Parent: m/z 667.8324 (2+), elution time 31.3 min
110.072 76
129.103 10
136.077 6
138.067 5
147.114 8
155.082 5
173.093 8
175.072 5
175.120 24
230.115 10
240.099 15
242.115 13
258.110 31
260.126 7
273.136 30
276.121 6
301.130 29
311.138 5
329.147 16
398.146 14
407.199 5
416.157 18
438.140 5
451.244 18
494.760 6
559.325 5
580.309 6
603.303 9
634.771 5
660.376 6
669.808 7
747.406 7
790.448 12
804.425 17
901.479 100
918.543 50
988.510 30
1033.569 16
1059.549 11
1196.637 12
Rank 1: SSTASPGSTAVVDR [0.99]
Mods: none
Calculated monoisotopic mass: 1333.6474 Da
Matched intensity: 47%
Backbone bonds with an ion: 9 of 13
Protein match: Endoplasmic reticulum transmembrane protein (CAALFM_C202410WA, A0A1D8PGL1)
Taxon: Candida albicans
Precursor neutral mass: 1333.650 Da
Termini: one end was not made by the enzyme
Fragment matches:
110.072 76 unknown
129.103 10 unknown
136.077 6 unknown
138.067 5 unknown
147.114 8 unknown
155.082 5 int(PG)
173.093 8 int(TA)
175.072 5 b2
175.120 24 y1
230.115 10 unknown
240.099 15 unknown
242.115 13 int(SPG)
258.110 31 b3-H2O
260.126 7 int(STA)
273.136 30 unknown
276.121 6 b3
301.130 29 unknown
311.138 5 unknown
329.147 16 b4-H2O
398.146 14 unknown
407.199 5 unknown
416.157 18 unknown
438.140 5 unknown
451.244 18 y9^2
494.760 6 y10^2
559.325 5 y5
580.309 6 unknown
603.303 9 unknown
634.771 5 unknown
660.376 6 y6
669.808 7 unknown
747.406 7 y7
790.448 12 unknown
804.425 17 y8
901.479 100 y9
918.543 50 unknown
988.510 30 y10
1033.569 16 unknown
1059.549 11 y11
1196.637 12 unknown

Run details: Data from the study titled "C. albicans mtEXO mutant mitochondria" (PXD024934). Sample organism: Candida albicans. The study examines how loss of the main mitochondrial RNA-degrading complex (mtEXO) changes the mitochondrial proteome of Candida albicans. Proteins from mitochondria isolated from mutant and control strains were compared by LC-MS/MS. Experimental condition: material: isolated mitochondria; extract: FASP trypsin digest. Peptides were generated by digestion with trypsin. The measurements used LTQ Orbitrap Elite as the mass spectrometer and HCD for fragmentation.